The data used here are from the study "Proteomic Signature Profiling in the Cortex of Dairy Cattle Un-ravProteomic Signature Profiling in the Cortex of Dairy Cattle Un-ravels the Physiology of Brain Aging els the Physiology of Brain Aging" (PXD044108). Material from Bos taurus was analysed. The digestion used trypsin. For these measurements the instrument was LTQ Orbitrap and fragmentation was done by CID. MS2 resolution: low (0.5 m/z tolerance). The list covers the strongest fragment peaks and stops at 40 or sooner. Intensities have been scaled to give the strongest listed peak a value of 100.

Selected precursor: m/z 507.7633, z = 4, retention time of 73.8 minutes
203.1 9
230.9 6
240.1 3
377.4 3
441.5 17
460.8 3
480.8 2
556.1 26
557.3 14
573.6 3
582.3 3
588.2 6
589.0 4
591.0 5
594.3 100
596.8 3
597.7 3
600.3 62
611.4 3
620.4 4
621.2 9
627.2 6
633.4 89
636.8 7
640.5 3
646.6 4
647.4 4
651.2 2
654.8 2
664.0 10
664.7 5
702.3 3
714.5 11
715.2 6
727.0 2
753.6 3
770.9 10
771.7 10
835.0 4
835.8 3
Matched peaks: y6+ 753.6, y8++ +GA 441.5, y11++ +GGD 556.1, y12++ +E 620.4, y13++ +S 664.0, y14++ +T 714.5, y15++ +I 770.9, y17+++ +EK 600.3, y18+++ +V 633.4, b6+ 702.3, a2+ 203.1
Best hit: MVEKITSEGGDGATKYITK
How sure: 0.99
Mods: none
Elemental formula: C87H146N22O31S
Monoisotopic mass: 2027.0245 Da
Precursor error: -0.2 ppm
Share of listed intensity explained: 52%
Bond coverage: 9 of 18
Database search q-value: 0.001
Source protein: Neurofilament medium polypeptide (NEFM, O77788)
Protein positions: 867-885
Taxon: Bos taurus
Measured neutral mass: 2027.024 Da